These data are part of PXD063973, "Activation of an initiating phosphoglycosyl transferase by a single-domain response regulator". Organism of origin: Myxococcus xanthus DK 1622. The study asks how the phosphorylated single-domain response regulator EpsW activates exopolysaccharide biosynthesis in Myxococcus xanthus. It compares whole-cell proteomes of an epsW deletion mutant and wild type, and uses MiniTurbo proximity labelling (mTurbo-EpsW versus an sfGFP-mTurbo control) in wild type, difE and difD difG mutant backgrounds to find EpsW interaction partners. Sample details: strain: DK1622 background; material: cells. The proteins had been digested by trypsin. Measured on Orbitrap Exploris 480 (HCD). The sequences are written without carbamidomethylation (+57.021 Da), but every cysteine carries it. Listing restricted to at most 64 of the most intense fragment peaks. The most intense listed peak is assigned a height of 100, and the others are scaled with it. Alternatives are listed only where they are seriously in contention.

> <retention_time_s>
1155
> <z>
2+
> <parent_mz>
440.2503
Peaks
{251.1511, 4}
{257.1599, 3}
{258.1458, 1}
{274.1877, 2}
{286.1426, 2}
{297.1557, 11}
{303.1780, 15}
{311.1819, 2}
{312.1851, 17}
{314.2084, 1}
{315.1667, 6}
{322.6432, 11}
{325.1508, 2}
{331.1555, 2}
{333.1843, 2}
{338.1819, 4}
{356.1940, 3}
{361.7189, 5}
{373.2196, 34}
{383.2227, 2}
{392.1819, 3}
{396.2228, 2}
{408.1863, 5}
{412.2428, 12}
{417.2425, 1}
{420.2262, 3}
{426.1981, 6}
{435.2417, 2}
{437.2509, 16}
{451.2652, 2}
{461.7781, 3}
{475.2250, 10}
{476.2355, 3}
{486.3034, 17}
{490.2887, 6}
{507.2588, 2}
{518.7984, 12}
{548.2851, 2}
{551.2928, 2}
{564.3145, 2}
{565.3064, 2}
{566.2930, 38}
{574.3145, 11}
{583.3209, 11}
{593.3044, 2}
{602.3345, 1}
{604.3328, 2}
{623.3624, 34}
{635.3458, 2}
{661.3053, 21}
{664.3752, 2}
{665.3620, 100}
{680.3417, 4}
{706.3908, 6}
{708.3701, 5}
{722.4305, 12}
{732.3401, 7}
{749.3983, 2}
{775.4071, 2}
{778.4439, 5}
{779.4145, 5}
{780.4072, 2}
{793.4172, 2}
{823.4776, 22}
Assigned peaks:
- 257.1599: y(2)-NH3
- 274.1877: y(2)
- 314.2084: b(3)
- 333.1843: y(5)++
- 392.1819: internal VEY
- 420.2262: y(3)-NH3
- 437.2509: y(3)
- 548.2851: y(4)-H2O
- 566.2930: y(4)
- 665.3620: y(5)
- 778.4439: y(6)
Peptide matches:
* TLVEYVR (very high, 98%)
Modified residues: none; Elemental formula: C40H66N10O12; Monoisotopic mass: 878.4862 Da; Intensity explained: 32%; Cleavages seen: 5 of 6; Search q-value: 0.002; Organism: Myxococcus xanthus; Precursor neutral mass: 878.486 Da; Order not fixed by the main ion series: V6-R7